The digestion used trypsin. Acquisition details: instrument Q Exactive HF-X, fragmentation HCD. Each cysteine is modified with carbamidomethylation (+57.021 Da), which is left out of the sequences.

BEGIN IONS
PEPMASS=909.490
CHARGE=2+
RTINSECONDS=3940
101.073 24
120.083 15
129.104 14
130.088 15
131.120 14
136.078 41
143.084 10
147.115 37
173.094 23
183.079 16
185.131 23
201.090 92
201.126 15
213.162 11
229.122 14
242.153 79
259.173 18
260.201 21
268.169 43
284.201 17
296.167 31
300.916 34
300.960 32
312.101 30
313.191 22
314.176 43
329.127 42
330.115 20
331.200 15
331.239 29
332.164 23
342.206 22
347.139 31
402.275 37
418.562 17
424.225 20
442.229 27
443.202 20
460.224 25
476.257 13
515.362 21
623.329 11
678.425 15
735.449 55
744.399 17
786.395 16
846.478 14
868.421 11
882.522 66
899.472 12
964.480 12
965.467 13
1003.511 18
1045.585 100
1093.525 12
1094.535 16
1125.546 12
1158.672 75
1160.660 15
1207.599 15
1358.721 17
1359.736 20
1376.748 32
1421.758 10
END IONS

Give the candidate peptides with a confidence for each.
  EAIQW(+31.99)LYFGYLAAIK, 90%

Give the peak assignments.
101.073: immonium Q
120.083: immonium F
129.104: y1-H2O
130.088: y1-NH3
136.078: immonium Y
143.084: int(AA)
147.115: y1
173.094: a2
183.079: b2-H2O
185.131: int(AI)
201.090: b2
242.153: int(IQ)
260.201: y2
296.167: b3-H2O
313.191: int(AIQ)
314.176: b3
331.239: y3
332.164: int(W(+31.99)L)
347.139: int(QW(+31.99))
402.275: y4
424.225: b4-H2O
460.224: int(IQW(+31.99))
515.362: y5
678.425: y6
735.449: y7
744.399: y12-NH3^2
882.522: y8
1045.585: y9
1158.672: y10
1376.748: y11

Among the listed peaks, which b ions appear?
b2 and b3.

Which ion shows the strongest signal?
m/z 1045.585 = y9; the last 9 residues (YFGYLAAIK), charge 1+.

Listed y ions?
y1, y2, y3, y4, y5, y6, y7, y8, y9, y10 and y11.

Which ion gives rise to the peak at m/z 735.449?
Ion y7 is the peak at m/z 735.449: the last 7 residues (GYLAAIK), charge 1+.